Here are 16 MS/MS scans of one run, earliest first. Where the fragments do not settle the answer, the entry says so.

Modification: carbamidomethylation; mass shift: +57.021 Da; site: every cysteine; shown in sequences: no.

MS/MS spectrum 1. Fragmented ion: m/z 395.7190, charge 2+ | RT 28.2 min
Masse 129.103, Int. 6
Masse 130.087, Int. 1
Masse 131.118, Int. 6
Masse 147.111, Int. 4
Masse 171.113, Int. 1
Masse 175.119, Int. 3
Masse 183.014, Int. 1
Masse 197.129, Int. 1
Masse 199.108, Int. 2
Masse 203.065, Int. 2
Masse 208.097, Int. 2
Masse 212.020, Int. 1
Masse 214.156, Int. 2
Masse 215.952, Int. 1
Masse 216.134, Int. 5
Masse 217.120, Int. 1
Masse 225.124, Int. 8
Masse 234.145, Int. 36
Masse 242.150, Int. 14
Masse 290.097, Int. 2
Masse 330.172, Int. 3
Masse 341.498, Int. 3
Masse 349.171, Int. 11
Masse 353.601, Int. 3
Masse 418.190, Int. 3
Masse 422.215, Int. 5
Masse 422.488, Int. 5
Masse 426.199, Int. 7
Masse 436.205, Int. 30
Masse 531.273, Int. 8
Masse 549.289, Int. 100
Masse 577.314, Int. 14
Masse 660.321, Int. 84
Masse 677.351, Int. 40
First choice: IQLSDSK
Assignment confidence: 0.99
Chemical formula: C33H59N9O13
Bonds covered: 6 of 6
Species: Homo sapiens
What each peak is: y5+ at 549.289 | y6-NH3+ at 660.321 | y6+ at 677.351 | y2+ at 234.145 | y4+ at 436.205 | b2+ at 242.150 | y3+ at 349.171 | y5-H2O+ at 531.273 | b2-NH3+ at 225.124 | y1-H2O+ at 129.103 | y2-H2O+ at 216.134 | y1+ at 147.111 | y6-H2O++ at 330.172 | y4-H2O+ at 418.190 | a2+ at 214.156 | int. SDS at 290.097 | int. SD at 203.065 | y1-NH3+ at 130.087 | y2-NH3+ at 217.120

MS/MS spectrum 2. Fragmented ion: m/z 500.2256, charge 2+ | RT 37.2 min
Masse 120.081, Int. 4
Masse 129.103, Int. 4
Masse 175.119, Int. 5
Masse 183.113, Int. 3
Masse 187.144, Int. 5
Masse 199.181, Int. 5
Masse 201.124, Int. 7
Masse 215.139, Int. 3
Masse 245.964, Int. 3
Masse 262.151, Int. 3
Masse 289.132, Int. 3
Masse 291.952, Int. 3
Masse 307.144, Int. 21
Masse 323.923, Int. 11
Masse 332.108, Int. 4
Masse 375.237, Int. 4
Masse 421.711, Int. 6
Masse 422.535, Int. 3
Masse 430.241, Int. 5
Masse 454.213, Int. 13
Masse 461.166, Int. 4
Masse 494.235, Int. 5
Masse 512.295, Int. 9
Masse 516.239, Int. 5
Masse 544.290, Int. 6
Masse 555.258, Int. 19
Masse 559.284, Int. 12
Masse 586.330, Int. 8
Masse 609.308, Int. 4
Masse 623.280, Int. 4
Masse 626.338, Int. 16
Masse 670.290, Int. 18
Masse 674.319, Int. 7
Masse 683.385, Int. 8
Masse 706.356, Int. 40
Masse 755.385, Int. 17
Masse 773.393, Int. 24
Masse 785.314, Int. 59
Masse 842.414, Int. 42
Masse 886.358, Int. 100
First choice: ITDDTFCK
Assignment confidence: 0.99
Chemical formula: C42H66N10O16S
Bonds covered: 6 of 7
Species: Homo sapiens
What each peak is: y7+ at 886.358 | y6+ at 785.314 | y2+ at 307.144 | y4+ at 555.258 | y5+ at 670.290 | y3+ at 454.213 | a2+ at 187.144 | int. TDD at 332.108 | imm. F at 120.081 | y1-H2O+ at 129.103 | b2+ at 215.139 | y2-H2O+ at 289.132

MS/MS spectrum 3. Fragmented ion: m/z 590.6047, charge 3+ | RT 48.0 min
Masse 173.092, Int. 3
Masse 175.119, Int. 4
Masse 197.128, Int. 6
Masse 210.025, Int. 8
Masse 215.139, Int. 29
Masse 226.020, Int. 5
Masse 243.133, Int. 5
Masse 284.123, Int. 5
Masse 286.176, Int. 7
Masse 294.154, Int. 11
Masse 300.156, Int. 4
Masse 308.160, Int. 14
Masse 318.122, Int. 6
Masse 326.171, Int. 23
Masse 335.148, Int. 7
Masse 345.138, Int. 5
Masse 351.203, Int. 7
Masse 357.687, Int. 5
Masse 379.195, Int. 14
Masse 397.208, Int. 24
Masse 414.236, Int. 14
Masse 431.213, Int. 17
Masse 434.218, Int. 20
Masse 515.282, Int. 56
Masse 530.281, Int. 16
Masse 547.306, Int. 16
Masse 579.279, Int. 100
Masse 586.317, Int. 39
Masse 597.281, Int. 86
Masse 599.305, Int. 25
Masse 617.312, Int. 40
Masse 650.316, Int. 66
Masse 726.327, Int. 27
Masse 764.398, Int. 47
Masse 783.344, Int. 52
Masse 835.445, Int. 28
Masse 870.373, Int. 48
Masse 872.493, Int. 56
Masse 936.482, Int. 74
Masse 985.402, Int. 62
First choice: (+43.01)-LHHVSPADSGEYVCR
Assignment confidence: 0.85
Chemical formula: C74H112N24O25S
Bonds covered: 13 of 14
Species: Homo sapiens
What each peak is: y4+ at 597.281 | y8+ at 985.402 | y6+ at 783.344 | y7+ at 870.373 | b5+ at 617.312 | y5+ at 726.327 | b5-H2O+ at 599.305 | y3+ at 434.218 | b3+ at 431.213 | b4+ at 530.281 | b2+ at 294.154 | y2+ at 335.148 | y2-NH3+ at 318.122 | b6++ at 357.687 | int. PAD at 284.123 | b5-H2O++ at 300.156 | y1+ at 175.119

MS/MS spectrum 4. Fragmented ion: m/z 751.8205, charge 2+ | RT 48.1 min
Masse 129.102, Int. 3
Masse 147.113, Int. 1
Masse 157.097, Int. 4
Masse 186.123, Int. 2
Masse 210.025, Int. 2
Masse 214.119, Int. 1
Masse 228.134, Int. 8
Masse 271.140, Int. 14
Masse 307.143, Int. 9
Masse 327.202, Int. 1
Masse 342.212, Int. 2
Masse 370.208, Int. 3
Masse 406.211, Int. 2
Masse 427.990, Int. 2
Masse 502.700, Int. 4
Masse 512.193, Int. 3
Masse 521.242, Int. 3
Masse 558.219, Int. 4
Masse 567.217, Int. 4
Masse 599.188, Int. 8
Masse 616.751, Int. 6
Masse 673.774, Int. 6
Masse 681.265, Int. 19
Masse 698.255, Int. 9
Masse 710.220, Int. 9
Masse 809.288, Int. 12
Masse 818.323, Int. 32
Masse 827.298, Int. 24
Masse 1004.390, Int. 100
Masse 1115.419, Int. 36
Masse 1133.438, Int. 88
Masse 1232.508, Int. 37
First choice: (+43.01)-LNVEGEHCDVCK
Assignment confidence: 0.80
What each peak is: y8+ at 1004.390 | y9+ at 1133.438 | y10+ at 1232.508 | y9-H2O+ at 1115.419 | y6+ at 818.323 | y5+ at 681.265 | b2+ at 271.140 | y2+ at 307.143 | y11++ at 673.774 | y10++ at 616.751 | y8++ at 502.700 | b1+ at 157.097 | y9-H2O++ at 558.219 | y9++ at 567.217 | y4+ at 521.242 | b3+ at 370.208 | a1+ at 129.102 | int. HCDV at 512.193 | y3+ at 406.211 | int. NV-CO at 186.123 | a3+ at 342.212 | int. NV at 214.119 | y1+ at 147.113

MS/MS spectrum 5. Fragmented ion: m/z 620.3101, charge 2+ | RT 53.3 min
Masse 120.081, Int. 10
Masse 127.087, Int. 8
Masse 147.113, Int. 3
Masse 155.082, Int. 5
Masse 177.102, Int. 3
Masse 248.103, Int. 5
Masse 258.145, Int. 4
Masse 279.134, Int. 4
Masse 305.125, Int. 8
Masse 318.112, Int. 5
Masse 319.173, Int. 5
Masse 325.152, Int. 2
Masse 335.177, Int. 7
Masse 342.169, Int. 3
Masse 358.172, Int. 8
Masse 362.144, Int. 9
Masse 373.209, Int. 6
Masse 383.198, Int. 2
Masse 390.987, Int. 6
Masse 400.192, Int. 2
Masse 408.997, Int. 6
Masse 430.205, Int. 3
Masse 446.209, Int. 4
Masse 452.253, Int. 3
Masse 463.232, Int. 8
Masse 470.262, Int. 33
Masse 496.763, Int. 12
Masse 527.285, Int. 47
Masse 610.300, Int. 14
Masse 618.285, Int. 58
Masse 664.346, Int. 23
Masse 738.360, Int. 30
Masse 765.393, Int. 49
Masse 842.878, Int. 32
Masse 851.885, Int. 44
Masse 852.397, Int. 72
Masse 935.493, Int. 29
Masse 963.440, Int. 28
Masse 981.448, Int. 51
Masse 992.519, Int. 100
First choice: (+43.01)-GFGGITHGPPEK
Assignment confidence: 0.80
What each peak is: y10+ at 992.519 | y7+ at 765.393 | y5+ at 527.285 | y4+ at 470.262 | y9+ at 935.493 | y6+ at 664.346 | y10++ at 496.763 | imm. F at 120.081 | b4+ at 362.144 | int. GP-CO at 127.087 | b3+ at 305.125 | y3+ at 373.209 | int. GP at 155.082 | b2+ at 248.103 | y2-H2O+ at 258.145 | y1+ at 147.113 | y4-H2O+ at 452.253 | y7++ at 383.198

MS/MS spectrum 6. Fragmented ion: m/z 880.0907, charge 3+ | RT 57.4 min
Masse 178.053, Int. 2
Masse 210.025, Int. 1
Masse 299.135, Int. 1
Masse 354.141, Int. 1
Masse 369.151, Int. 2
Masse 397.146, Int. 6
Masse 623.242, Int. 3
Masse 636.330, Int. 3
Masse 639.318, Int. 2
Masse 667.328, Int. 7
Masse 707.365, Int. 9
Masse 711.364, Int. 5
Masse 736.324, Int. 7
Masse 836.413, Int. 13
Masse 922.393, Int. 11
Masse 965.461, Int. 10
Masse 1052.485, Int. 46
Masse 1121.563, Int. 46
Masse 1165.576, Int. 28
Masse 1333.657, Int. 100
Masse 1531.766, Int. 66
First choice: (+43.01)-TDHPEIGEGKPTPALSEEASSSSIR
Assignment confidence: 0.85
Chemical formula: C109H176N32O44
Bonds covered: 12 of 24
Species: Homo sapiens
What each peak is: y13+ at 1333.657 | y15+ at 1531.766 | y10+ at 1052.485 | y22++ at 1121.563 | y11+ at 1165.576 | y8+ at 836.413 | b8+ at 922.393 | y9+ at 965.461 | y7+ at 707.365 | y13++ at 667.328 | b6+ at 736.324 | b3+ at 397.146 | b5+ at 623.242 | y6+ at 636.330 | a3+ at 369.151

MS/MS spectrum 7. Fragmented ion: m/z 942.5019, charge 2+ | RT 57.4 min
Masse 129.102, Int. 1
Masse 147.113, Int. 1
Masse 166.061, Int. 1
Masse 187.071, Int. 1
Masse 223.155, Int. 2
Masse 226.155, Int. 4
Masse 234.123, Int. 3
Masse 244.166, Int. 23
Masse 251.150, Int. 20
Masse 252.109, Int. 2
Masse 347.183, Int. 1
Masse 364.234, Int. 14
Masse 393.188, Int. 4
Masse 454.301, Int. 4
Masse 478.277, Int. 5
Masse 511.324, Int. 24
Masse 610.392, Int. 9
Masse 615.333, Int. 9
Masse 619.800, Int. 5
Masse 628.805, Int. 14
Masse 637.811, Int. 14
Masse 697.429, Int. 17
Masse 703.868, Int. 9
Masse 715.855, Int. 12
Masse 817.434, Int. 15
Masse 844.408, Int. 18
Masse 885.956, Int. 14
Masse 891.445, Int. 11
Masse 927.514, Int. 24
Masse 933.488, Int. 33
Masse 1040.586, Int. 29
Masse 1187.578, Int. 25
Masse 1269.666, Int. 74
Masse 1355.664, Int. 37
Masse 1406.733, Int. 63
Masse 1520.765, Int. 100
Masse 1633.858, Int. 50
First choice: LHINHNN(+0.98)LTESVGPLPK
Assignment confidence: 0.90
Competing matches: LHINHN(+0.98)NLTESVGPLPK - 0.05
Positional isomers that this scan does not fully resolve.
Chemical formula: C83H134N24O26
Bonds covered: 13 of 16
Species: Homo sapiens
What each peak is under the best match: y14+ at 1520.765 | y12+ at 1269.666 | y13+ at 1406.733 | y15+ at 1633.858 | b12-H2O+ at 1355.664 | p-H2O++ at 933.488 | b10+ at 1187.578 | y9+ at 927.514 | y5+ at 511.324 | y2+ at 244.166 | b2+ at 251.150 | b7+ at 844.408 | y7+ at 697.429 | y15++ at 817.434 | b3+ at 364.234 | y16++ at 885.956 | b11++ at 637.811 | b11-H2O++ at 628.805 | b13++ at 715.855 | y13++ at 703.868 | b5+ at 615.333 | y6+ at 610.392 | b4+ at 478.277 | y2-H2O+ at 226.155 | y4+ at 454.301 | int. NH at 252.109 | a2+ at 223.155 | y1+ at 147.113 | y1-H2O+ at 129.102

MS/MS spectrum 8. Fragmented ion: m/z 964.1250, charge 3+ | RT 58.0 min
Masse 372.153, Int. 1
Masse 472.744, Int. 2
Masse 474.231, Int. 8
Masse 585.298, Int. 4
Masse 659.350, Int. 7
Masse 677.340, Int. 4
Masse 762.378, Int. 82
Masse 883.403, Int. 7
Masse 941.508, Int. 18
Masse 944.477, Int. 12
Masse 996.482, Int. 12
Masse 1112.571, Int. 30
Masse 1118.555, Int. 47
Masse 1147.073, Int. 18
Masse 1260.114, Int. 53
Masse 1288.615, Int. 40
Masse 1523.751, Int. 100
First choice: GEQGP(+15.99)P(+15.99)GPP(+15.99)GFQGLP(+15.99)GPSGPAGEVGKP(+15.99)GER
Assignment confidence: 0.35
What each peak is: y16+ at 1523.751 | y16++ at 762.378 | y26++ at 1260.114 | y23++ at 1118.555 | y27++ at 1288.615 | y11+ at 1112.571 | y24++ at 1147.073 | y9+ at 944.477 | y4+ at 474.231 | y6+ at 659.350 | y14++ at 677.340 | y12++ at 585.298 | y9++ at 472.744 | b4+ at 372.153

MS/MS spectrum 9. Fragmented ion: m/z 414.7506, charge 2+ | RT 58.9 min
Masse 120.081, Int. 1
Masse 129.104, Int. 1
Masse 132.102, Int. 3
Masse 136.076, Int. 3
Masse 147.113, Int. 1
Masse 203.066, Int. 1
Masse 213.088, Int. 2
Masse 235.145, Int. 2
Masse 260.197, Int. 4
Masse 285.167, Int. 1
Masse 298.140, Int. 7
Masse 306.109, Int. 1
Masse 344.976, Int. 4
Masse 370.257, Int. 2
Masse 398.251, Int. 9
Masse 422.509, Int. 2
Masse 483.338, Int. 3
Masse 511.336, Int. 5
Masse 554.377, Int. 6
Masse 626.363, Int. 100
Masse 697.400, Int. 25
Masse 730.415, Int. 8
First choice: RQIIDAI
Assignment confidence: 0.98
Chemical formula: C36H65N11O11
Bonds covered: 5 of 6
Species: Homo sapiens
What each peak is: b5+ at 626.363 | b6+ at 697.400 | b3+ at 398.251 | b4+ at 511.336 | a4+ at 483.338 | y1+ at 132.102 | a3+ at 370.257 | b2+ at 285.167

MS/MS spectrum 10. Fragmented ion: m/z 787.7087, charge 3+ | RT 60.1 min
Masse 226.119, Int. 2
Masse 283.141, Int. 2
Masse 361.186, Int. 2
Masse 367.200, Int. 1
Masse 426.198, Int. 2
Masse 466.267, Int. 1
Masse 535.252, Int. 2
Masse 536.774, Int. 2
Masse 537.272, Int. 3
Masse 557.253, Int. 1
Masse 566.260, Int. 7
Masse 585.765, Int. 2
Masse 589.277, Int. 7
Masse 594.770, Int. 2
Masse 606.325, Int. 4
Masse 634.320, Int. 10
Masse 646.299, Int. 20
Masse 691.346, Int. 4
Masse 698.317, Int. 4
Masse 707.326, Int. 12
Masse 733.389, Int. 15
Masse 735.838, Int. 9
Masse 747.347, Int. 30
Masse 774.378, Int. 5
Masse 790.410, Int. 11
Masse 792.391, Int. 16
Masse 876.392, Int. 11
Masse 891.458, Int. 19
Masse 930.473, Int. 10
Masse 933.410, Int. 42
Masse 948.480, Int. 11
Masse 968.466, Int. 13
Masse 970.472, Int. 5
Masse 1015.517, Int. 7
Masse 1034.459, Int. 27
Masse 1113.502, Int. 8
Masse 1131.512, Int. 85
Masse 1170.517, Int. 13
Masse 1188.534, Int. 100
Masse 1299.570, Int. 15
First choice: TGPP(+15.99)GPP(+15.99)GVVGPQGPTGETGPMGER
Assignment confidence: 0.65
What each peak is: y12+ at 1188.534 | y11+ at 1131.512 | y9+ at 933.410 | y7+ at 747.347 | y10+ at 1034.459 | y6+ at 646.299 | b10+ at 891.458 | b9+ at 792.391 | y13-NH3+ at 1299.570 | y20++ at 968.466 | y12-H2O+ at 1170.517 | y14++ at 707.326 | y8+ at 876.392 | b11+ at 948.480 | b11-H2O+ at 930.473 | y15++ at 735.838 | y11-H2O+ at 1113.502 | y5+ at 589.277 | y11++ at 566.260 | b9-H2O+ at 774.378 | y14-H2O++ at 698.317 | y12-H2O++ at 585.765 | int. PP(+15.99)GPP(+15.99)G at 535.252 | int. GPQ at 283.141 | y3+ at 361.186 | int. PQ at 226.119 | b5+ at 426.198 | y12++ at 594.770 | int. PP(+15.99)GVV at 466.267 | int. PP(+15.99)GV at 367.200 | y11-H2O++ at 557.253

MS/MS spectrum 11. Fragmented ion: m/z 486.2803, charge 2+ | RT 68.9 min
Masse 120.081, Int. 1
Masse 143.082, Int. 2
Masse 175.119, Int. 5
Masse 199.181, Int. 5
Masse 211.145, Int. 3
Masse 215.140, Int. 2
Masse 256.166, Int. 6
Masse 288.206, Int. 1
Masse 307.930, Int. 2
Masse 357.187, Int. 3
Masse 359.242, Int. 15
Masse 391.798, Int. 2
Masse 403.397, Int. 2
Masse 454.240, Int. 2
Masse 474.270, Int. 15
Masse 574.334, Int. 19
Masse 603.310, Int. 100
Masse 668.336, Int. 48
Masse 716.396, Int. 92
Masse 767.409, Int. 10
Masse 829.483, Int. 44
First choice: AALLEDALR
Assignment confidence: 0.99
Chemical formula: C42H74N12O14
Bonds covered: 7 of 8
Species: Homo sapiens
What each peak is: y5+ at 603.310 | y6+ at 716.396 | y7+ at 829.483 | y4+ at 474.270 | y3+ at 359.242 | b3+ at 256.166 | y1+ at 175.119 | b2+ at 143.082 | y2+ at 288.206

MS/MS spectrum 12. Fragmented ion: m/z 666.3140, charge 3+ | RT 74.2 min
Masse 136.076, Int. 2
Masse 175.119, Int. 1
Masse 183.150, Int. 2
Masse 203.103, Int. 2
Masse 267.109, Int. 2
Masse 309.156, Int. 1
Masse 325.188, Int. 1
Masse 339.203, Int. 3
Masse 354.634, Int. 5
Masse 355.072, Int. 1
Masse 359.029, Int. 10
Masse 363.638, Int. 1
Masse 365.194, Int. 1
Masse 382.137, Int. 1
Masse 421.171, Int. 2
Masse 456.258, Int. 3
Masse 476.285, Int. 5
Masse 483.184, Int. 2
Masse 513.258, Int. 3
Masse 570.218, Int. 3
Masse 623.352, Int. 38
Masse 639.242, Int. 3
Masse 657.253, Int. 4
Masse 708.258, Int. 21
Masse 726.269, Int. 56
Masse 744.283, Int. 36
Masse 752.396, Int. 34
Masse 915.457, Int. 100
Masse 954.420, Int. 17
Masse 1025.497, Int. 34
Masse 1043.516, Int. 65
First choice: HEN(+0.98)TSSSPIQYEFSLTR
Assignment confidence: 0.99
Chemical formula: C86H129N23O32
Bonds covered: 13 of 16
Species: Homo sapiens
What each peak is: y7+ at 915.457 | y8+ at 1043.516 | b7-H2O+ at 726.269 | y5+ at 623.352 | b7+ at 744.283 | y6+ at 752.396 | y8-H2O+ at 1025.497 | b9+ at 954.420 | y4+ at 476.285 | b6+ at 657.253 | b6-H2O+ at 639.242 | b5+ at 570.218 | int. PIQ at 339.203 | y8-H2O++ at 513.258 | b2+ at 267.109 | b4+ at 483.184 | b8++ at 421.171 | imm. Y at 136.076 | y1+ at 175.119 | b7-H2O++ at 363.638 | b3+ at 382.137

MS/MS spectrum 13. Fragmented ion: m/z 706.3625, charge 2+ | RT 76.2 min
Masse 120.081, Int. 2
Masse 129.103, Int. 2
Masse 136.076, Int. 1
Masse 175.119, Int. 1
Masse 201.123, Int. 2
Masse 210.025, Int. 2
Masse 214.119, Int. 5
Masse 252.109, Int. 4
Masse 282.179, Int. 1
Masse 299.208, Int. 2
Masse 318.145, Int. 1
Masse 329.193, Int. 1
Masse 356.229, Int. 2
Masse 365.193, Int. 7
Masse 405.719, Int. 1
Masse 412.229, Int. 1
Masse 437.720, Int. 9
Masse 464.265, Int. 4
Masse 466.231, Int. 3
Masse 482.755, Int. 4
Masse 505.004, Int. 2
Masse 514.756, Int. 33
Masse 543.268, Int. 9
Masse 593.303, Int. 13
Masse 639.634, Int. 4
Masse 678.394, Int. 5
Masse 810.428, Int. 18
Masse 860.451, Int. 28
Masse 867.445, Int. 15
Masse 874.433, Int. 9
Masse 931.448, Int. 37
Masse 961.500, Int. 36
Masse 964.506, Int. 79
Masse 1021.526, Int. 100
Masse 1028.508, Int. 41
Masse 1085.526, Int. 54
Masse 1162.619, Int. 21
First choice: GVGLGPGPMGLM(+15.99)GPR
Assignment confidence: 0.35
Competing matches: GVGLGPGPM(+15.99)GLMGPR - 0.30; GVGLGPGP(+15.99)MGLMGPR - 0.05
Positional isomers that this scan does not fully resolve.
What each peak is under the best match: y11-CH4SO+ at 1021.526 | y10-CH4SO+ at 964.506 | y11+ at 1085.526 | y10+ at 1028.508 | y9+ at 931.448 | y10++ at 514.756 | y8-CH4SO+ at 810.428 | y8++ at 437.720 | y8+ at 874.433 | y11++ at 543.268 | b3+ at 214.119 | y10-CH4SO++ at 482.755 | y9++ at 466.231 | a2+ at 129.103 | y4-CH4SO+ at 412.229 | y3+ at 329.193 | y8-CH4SO++ at 405.719 | y1+ at 175.119

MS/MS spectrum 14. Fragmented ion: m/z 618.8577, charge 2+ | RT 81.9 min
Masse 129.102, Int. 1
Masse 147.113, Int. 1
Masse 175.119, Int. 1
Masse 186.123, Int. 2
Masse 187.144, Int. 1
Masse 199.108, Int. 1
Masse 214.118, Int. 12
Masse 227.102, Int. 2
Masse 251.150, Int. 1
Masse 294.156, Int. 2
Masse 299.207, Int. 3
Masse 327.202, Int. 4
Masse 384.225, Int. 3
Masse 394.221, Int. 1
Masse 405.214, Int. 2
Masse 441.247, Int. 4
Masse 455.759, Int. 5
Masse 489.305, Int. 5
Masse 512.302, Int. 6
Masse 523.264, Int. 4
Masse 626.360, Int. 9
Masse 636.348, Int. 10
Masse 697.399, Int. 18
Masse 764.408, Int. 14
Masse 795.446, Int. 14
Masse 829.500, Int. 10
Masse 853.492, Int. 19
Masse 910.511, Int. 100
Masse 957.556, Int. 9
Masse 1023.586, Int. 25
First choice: (+43.01)-GLLGGVAHTLQK
Assignment confidence: 0.85
Chemical formula: C54H93N17O16
Bonds covered: 8 of 11
Species: Homo sapiens
What each peak is: y9+ at 910.511 | y10+ at 1023.586 | y8+ at 853.492 | y6+ at 697.399 | b2+ at 214.118 | y5+ at 626.360 | y10++ at 512.302 | y9++ at 455.759 | y4+ at 489.305 | b3+ at 327.202 | b5+ at 441.247 | b4+ at 384.225 | a3+ at 299.207 | a2+ at 186.123 | y1+ at 147.113 | y1-H2O+ at 129.102

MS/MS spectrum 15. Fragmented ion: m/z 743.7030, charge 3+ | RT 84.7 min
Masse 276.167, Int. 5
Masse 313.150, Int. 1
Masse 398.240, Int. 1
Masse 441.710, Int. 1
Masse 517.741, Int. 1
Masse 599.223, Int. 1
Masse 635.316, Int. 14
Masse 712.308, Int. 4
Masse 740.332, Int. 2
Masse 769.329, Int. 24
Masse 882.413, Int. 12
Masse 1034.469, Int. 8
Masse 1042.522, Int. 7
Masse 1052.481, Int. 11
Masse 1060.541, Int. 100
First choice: VHCSDLGLTSVPTNIPFDTR
Assignment confidence: 0.90
Chemical formula: C96H153N27O32S
Bonds covered: 7 of 19
Species: Homo sapiens
What each peak is: y9+ at 1060.541 | b7+ at 769.329 | y5+ at 635.316 | b8+ at 882.413 | b10-H2O+ at 1052.481 | y9-H2O+ at 1042.522 | y2+ at 276.167 | b6+ at 712.308 | b8++ at 441.710 | b5+ at 599.223 | int. PTN at 313.150

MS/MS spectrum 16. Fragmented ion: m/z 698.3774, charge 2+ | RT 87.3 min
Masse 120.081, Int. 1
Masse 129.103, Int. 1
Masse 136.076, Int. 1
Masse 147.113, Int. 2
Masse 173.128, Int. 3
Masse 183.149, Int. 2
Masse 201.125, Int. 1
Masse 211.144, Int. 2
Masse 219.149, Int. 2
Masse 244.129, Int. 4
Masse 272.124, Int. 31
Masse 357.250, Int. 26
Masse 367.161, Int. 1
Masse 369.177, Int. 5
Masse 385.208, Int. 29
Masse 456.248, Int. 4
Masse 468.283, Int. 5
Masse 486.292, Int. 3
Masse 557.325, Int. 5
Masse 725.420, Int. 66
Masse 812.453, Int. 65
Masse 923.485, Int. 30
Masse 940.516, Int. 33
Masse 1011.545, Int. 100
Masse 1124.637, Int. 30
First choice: (+43.01)-DILAQSPAAEPLK
Assignment confidence: 0.80
What each peak is: y10+ at 1011.545 | y7+ at 725.420 | y8+ at 812.453 | y9+ at 940.516 | b2+ at 272.124 | y9-NH3+ at 923.485 | y11+ at 1124.637 | b3+ at 385.208 | y3+ at 357.250 | int. PAAE at 369.177 | y4-H2O+ at 468.283 | y5+ at 557.325 | b4+ at 456.248 | a2+ at 244.129 | y4+ at 486.292 | y1+ at 147.113 | int. PL at 211.144 | int. PL-CO at 183.149 | y1-H2O+ at 129.103

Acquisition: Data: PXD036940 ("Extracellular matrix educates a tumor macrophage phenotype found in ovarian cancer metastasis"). Sample: Homo sapiens. Sample conditions: clinical group: ovarian cancer metastasis; extract: ECM enrichment, urea solubilization, trypsin digest. enzyme=trypsin. Instrument for these spectra: Q Exactive.